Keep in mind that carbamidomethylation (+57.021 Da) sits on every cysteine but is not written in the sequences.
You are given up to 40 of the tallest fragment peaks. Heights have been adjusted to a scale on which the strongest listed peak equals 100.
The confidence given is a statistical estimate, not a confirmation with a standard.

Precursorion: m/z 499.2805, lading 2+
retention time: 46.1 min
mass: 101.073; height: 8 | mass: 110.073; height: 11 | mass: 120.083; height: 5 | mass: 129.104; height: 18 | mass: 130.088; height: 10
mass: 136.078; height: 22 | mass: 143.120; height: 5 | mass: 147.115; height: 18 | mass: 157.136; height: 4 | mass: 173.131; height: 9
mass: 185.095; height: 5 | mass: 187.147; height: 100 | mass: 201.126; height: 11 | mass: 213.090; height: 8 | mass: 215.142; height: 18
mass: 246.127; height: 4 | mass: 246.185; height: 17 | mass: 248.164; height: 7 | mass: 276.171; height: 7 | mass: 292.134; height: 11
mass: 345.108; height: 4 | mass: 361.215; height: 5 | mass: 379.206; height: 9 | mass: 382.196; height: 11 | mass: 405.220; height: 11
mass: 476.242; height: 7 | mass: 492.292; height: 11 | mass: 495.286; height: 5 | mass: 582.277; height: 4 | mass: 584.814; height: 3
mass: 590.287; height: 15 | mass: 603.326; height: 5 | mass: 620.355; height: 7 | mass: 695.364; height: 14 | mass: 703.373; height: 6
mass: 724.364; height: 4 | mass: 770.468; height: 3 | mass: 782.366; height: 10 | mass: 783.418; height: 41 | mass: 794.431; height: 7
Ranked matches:
1. TLYQLMTK (0.99)
Modified residues: none; Elemental formula: C45H76N10O13S; Calculated mass: 996.5314 Da; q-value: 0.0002; From protein: MarR family transcriptional regulator (BTBSAS_160051, A0A1D2LJZ3); Measured neutral mass: 996.546 Da
Ion assignments: 101.073 = immonium Q; 129.104 = y(1)-H2O; 130.088 = y(1)-NH3; 136.078 = immonium Y; 147.115 = y(1); 187.147 = a(2); 215.142 = b(2); 248.164 = y(2); 292.134 = int YQ; 379.206 = y(3); 405.220 = int LYQ; 492.292 = y(4); 603.326 = y(5)-NH3; 620.355 = y(5); 783.418 = y(6)
Another precursor seems to contribute: IMHIAEVLNNDVK [z=3] - 246.185 = y(2); 361.215 = y(3); 382.196 = b(3); 495.286 = b(4); 695.364 = b(6); 794.431 = b(7)

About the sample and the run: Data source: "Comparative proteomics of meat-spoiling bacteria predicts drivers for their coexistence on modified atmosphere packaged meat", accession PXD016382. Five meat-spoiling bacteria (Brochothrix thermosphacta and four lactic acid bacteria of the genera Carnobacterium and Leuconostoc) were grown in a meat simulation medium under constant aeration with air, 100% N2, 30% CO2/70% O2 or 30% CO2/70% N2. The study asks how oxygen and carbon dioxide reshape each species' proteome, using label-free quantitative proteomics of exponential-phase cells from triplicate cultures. Experimental condition: material: bacterial cells; medium: meat simulation medium; time: exponential growth phase. The enzyme used for digestion was trypsin. Spectra were acquired by HCD fragmentation; the instrument was Q Exactive HF-X.